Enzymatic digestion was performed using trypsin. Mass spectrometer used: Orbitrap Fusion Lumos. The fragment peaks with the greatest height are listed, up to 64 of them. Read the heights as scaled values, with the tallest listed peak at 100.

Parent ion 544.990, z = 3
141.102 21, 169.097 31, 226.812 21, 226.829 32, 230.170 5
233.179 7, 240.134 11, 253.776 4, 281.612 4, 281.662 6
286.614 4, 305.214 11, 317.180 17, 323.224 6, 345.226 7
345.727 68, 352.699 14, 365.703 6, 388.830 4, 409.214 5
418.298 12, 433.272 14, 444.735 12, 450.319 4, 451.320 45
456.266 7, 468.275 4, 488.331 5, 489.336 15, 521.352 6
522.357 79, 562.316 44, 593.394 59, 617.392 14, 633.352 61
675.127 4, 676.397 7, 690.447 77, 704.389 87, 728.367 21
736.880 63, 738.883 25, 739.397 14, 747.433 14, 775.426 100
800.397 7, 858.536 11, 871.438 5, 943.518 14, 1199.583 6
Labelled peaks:
m/z 451.320: y1
m/z 522.357: y2
m/z 593.394: y3
m/z 690.447: y4
m/z 345.727: y4++
m/z 858.536: y6
m/z 433.272: b1
m/z 562.316: b2
m/z 633.352: b3
m/z 704.389: b4
m/z 775.426: b5
m/z 943.518: b7
m/z 676.397: a4
m/z 747.433: a5
m/z 141.102: internal AP-CO
m/z 169.097: internal AP
m/z 240.134: internal AAP
m/z 305.214: whole tag
Plausible peptides: {"(tmtpro)-QEAAAPAPAAK(tmtpro)": "99%"}
Modified residues: a TMTpro tag on the N-terminus and a TMTpro tag on K11; Intensity explained: 67%; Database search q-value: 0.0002; Observed mass: 1631.948 Da; Order not shown by the fragments: P6-A7